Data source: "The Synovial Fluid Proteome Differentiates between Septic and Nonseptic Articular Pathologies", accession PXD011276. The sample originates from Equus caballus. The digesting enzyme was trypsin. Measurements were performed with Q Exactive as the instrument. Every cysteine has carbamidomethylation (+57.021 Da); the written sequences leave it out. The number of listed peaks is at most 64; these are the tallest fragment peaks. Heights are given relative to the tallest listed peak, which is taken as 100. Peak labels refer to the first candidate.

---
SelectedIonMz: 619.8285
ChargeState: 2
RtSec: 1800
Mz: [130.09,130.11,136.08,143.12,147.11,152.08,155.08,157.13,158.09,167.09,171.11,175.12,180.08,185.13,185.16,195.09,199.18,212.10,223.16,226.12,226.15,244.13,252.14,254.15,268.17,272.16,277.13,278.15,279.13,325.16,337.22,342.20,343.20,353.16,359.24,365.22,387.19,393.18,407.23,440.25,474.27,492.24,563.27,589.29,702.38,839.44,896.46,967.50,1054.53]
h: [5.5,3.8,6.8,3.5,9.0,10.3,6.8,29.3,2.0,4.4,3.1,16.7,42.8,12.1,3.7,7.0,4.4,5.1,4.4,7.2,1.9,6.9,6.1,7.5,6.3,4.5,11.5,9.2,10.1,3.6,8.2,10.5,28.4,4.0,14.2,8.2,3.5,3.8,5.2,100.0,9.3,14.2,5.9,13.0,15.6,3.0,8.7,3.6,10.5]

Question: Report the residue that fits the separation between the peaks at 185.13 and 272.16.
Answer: The difference is 87.03, which corresponds to serine (S), residue mass 87.03.

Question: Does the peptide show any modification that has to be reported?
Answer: None.

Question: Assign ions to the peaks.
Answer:
- 175.12: y1 +R
- 359.24: y3 +AL
- 474.27: y4 +D
- 589.29: y5 +D
- 702.38: y6 +I
- 839.44: y7 +H
- 896.46: y8 +G
- 967.50: y9 +A
- 1054.53: y10 +S
- 185.13: b2 +AL
- 272.16: b3 +S
- 343.20: b4 +A
- 158.09: y1-NH3
- 254.15: b3-H2O
- 157.13: a2
- 353.16: internal SAGH

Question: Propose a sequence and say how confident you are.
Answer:
1. ALSAGHIDDALR (confidence 0.99)

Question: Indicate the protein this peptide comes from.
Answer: Stress-induced-phosphoprotein 1 (STIP1, F7E1X2), residues 14 to 25.

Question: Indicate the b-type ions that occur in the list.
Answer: b2, b3 and b4.

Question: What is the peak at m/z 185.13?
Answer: The annotation at m/z 185.13 is b2, which stands for the first 2 residues (AL), charge 1+.